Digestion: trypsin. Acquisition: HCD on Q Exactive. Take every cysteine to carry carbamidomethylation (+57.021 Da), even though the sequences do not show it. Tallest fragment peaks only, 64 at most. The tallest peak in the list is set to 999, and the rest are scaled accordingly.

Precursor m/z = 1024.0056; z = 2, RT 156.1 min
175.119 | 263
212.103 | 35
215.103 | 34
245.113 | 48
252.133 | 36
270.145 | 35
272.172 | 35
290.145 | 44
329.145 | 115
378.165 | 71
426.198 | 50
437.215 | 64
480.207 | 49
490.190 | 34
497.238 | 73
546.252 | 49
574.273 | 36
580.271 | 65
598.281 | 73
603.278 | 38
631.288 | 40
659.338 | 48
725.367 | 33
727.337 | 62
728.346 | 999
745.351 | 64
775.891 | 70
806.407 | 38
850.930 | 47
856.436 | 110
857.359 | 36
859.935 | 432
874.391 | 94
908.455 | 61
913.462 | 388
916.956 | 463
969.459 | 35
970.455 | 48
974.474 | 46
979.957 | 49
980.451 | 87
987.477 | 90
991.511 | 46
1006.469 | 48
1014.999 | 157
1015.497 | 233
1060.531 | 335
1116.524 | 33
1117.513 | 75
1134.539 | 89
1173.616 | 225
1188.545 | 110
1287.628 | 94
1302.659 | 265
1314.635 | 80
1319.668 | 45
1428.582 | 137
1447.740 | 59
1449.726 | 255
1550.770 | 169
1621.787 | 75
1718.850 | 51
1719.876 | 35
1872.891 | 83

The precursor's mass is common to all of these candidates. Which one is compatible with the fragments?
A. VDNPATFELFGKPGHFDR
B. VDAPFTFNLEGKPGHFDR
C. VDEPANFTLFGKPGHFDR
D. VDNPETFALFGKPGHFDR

Option A: VDNPATFELFGKPGHFDR. Number of matched b and y ions: 30 for A, 14 for B, 18 for C and 23 for D.

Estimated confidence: near certain, 99%
Ion assignments:
mz,ion
175.119,y1
290.145,y2
437.215,y3
574.273,y4
631.288,y5
728.346,y6
856.436,y7
913.462,y8
1060.531,y9
1173.616,y10
1302.659,y11
1449.726,y12
725.367,y12++
1550.770,y13
775.891,y13++
1718.850,y15
859.935,y15++
916.956,y16++
974.474,y17++
215.103,b2
329.145,b3
426.198,b4
497.238,b5
598.281,b6
745.351,b7
874.391,b8
987.477,b9
1134.539,b10
1319.668,b12
1872.891,b17
850.930,y15-H2O++
480.207,b5-NH3
580.271,b6-H2O
727.337,b7-H2O
857.359,b8-NH3
969.459,b9-H2O
970.455,b9-NH3
1117.513,b10-NH3
1014.999,precursor-H2O++
1015.497,precursor-NH3++
212.103,internal-NP
252.133,internal-PAT-H2O
270.145,internal-PAT
378.165,internal-TFE
546.252,internal-PATFE
659.338,internal-PATFEL